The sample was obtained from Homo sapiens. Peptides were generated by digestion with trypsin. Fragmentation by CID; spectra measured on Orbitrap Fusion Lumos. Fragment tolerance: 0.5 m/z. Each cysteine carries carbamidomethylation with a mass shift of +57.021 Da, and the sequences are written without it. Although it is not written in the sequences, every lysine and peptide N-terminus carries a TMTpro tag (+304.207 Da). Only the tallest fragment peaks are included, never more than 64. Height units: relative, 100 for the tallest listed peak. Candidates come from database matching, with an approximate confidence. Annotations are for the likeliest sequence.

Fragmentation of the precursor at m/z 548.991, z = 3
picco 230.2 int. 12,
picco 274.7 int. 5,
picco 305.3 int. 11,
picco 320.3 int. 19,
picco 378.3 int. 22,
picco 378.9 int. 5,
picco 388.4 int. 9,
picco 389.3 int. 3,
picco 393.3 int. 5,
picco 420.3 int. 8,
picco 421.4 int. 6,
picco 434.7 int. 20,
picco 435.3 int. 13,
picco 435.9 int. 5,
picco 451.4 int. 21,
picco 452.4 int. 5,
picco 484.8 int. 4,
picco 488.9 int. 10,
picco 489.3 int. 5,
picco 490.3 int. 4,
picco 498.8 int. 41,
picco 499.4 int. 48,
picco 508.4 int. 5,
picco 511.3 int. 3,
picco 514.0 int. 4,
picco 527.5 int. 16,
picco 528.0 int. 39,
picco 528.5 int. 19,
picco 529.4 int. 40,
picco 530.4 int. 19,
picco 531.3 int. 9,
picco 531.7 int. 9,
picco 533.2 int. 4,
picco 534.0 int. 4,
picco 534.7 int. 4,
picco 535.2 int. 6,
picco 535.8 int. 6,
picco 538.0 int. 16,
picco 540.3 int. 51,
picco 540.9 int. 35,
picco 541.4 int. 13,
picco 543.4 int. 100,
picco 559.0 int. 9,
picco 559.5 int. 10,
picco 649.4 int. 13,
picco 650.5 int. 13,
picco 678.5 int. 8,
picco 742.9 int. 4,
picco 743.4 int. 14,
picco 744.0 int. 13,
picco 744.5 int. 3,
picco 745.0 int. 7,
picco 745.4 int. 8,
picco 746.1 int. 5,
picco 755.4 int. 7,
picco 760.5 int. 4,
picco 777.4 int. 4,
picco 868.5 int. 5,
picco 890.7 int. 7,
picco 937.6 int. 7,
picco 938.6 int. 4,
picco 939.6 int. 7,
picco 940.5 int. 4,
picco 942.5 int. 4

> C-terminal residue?
K (lysine).

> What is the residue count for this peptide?
Its length is 9 residues.

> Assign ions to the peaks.
| m/z | ion |
|---|---|
| 451.4 | y1+ +K |
| 649.4 | y3+ +TP |
| 890.7 | y5+ +LQ |
| 559.0 | y7++ +PE |
| 529.4 | b2+ +SH |
| 755.4 | b4+ +PE |
| 378.3 | b4++ |
| 868.5 | b5+ +L |
| 434.7 | b5++ |
| 498.8 | b6++ +Q |
| 511.3 | b2-H2O+ |
| 540.3 | b7-H2O++ |
| 543.4 | precursor-H2O+++ |
| 452.4 | y1+ isotope |

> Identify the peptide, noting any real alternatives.
SHPELQTPK
Confidence: fairly confident